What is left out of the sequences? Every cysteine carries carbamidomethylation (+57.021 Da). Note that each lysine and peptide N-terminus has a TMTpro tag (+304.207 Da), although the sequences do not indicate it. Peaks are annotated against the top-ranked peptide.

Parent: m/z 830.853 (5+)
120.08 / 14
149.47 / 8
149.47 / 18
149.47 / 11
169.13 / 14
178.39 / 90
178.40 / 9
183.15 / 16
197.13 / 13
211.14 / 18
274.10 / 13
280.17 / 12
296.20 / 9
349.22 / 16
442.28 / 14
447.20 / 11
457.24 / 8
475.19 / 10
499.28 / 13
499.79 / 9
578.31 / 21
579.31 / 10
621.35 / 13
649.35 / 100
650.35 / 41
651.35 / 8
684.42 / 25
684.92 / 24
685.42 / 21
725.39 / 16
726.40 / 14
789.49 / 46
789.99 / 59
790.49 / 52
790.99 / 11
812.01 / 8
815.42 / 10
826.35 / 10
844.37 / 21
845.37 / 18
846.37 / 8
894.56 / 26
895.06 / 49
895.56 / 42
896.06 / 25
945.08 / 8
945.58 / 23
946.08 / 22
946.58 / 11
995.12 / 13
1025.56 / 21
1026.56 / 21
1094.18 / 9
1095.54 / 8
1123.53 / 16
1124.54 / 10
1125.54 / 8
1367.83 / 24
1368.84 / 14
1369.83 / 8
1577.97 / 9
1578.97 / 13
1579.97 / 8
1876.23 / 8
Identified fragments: 120.08 -> imm(F), 578.31 -> b3, 579.31 -> b3 isotope, 621.35 -> y3, 895.06 -> y13++, 1094.18 -> y17++
Putative peptide: DSATAQAWFSAIHSNAGDLLTRVVADIREQLGK picked at isotope +1
Posterior probability: 0.75

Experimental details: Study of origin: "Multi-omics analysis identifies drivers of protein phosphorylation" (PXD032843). The sample was prepared from Mus musculus. Experimental condition: strain: Collaborative Cross strains (mixed in multiplex); material: kidney; treatment: fasted 6 hours; extract: Fe-NTA phosphopeptide enrichment; multiplexed samples: male and female mice of 58 Collaborative Cross strains plus pooled reference. The digest was prepared with Lys-C. Tandem mass spectra were obtained by HCD. Fragment masses are of low resolution, good to about 0.5 m/z.